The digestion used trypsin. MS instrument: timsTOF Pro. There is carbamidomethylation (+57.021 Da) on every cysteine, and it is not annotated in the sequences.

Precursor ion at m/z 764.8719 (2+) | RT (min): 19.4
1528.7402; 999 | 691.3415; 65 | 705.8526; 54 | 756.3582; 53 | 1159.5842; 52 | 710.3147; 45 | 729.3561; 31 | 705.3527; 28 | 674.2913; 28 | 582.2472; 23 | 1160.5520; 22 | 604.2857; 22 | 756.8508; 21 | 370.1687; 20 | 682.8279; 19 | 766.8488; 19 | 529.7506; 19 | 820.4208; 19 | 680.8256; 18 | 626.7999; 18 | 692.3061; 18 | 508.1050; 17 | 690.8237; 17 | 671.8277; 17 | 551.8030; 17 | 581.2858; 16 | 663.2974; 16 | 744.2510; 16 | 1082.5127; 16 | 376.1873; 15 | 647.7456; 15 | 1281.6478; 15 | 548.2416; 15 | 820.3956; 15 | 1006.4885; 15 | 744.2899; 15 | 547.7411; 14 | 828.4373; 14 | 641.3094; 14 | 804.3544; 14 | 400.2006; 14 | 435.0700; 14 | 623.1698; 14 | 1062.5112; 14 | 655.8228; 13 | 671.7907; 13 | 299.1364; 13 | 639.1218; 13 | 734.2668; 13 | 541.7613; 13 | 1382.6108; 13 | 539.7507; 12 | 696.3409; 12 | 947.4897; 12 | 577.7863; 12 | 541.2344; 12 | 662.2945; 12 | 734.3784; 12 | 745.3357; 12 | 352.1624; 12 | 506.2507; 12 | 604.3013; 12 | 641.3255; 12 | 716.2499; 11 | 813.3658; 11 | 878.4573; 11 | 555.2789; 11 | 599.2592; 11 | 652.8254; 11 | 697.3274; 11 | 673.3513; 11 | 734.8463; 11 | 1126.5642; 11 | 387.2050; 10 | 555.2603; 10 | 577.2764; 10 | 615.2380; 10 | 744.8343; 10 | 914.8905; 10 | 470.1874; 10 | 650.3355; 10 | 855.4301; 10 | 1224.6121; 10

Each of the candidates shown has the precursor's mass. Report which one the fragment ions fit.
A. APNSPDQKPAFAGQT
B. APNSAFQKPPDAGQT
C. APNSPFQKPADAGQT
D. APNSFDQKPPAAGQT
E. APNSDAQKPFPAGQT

A. b and y ions matched to peaks: 16 for A, 10 for B, 11 for C, 13 for D and 10 for E.

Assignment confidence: near certain
Fragment matches:
- 1528.7402: prec
- 691.3415: y7
- 756.3582: prec-NH3++
- 1159.5842: y11
- 710.3147: b7
- 729.3561: y14++
- 705.3527: b14++
- 582.2472: b6
- 604.2857: b12-NH3++
- 370.1687: b4
- 680.8256: y13++
- 692.3061: b7-H2O
- 671.8277: y13-H2O++
- 376.1873: y4
- 1281.6478: b13
- 820.3956: b8-H2O
- 1006.4885: b10
- 641.3094: b13++
- 1062.5112: y10
- 299.1364: int PNS
- 696.3409: b14-H2O++
- 947.4897: y9
- 352.1624: b4-H2O
- 387.2050: int PAFA
- 577.2764: b11++
- 1224.6121: b12